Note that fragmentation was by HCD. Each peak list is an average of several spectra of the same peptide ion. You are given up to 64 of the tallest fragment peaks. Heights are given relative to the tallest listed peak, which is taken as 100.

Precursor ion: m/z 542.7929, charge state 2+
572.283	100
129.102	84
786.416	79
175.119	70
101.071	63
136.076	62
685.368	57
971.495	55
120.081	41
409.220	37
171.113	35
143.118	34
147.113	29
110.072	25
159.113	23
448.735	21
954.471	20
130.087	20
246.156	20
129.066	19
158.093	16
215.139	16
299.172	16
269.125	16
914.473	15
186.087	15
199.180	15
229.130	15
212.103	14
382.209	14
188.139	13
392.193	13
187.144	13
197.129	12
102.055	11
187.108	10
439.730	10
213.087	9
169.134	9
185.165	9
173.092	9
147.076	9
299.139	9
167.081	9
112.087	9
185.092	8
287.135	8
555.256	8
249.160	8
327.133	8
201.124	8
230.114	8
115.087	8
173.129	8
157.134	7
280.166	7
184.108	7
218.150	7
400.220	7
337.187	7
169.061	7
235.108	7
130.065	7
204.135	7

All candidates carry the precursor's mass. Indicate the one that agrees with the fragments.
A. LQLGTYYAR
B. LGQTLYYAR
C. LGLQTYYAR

B (LGQTLYYAR). Per candidate, the matched b and y ions number 5 for A, 11 for B and 7 for C.

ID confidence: 0.99
Peak annotations: 572.28 -> y4, 786.42 -> y6, 175.12 -> y1, 101.07 -> Q immonium, 136.08 -> Y immonium, 685.37 -> y5, 971.50 -> y8, 409.22 -> y3, 171.11 -> b2, 143.12 -> a2, 448.74 -> y7-H2O++, 954.47 -> y8-NH3, 246.16 -> y2, 158.09 -> y1-NH3, 215.14 -> internal-TL, 299.17 -> b3, 269.13 -> internal-GQT-H2O, 914.47 -> y7, 186.09 -> internal-GQ, 229.13 -> y2-NH3, 212.10 -> internal-QT-H2O, 382.21 -> b4-H2O, 392.19 -> y3-NH3, 187.14 -> internal-TL-CO, 197.13 -> internal-TL-H2O, 299.14 -> internal-YY-CO, 112.09 -> R-NH3 immonium, 287.14 -> internal-GQT, 555.26 -> y4-NH3, 327.13 -> internal-YY, 230.11 -> internal-QT, 400.22 -> b4, 235.11 -> internal-YA